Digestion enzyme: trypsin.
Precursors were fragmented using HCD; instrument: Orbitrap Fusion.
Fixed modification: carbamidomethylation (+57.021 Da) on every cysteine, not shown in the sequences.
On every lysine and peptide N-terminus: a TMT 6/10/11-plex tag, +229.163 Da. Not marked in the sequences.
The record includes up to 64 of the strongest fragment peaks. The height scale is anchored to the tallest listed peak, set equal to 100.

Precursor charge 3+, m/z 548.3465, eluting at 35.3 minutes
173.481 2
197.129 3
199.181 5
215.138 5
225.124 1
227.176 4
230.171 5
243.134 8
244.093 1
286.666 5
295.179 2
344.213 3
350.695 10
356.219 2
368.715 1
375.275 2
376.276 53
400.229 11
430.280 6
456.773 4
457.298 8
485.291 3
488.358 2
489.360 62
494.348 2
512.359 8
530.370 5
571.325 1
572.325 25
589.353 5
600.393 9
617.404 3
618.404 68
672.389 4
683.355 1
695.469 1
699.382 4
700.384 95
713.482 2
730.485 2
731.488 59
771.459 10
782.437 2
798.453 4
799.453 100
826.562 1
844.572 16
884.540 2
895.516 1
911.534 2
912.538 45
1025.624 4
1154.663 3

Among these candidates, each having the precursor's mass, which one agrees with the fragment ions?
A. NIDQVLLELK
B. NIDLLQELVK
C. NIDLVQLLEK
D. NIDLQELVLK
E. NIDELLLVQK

The answer is A.

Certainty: 90%
Fragment assignments:
199.181: int. LL-CO
215.138: int. LE-CO
225.124: int. LE-H2O
227.176: int. LL
230.171: tag ion
243.134: int. LE
244.093: int. DQ
344.213: b1
356.219: int. LLE
376.276: y1
457.298: b2
489.360: y2
572.325: b3
600.393: y3-H2O
618.404: y3
672.389: a4
683.355: b4-NH3
700.384: b4
713.482: y4-H2O
731.488: y4
771.459: a5
799.453: b5
826.562: y5-H2O
844.572: y5
884.540: a6
895.516: b6-NH3
912.538: b6
1025.624: b7
1154.663: b8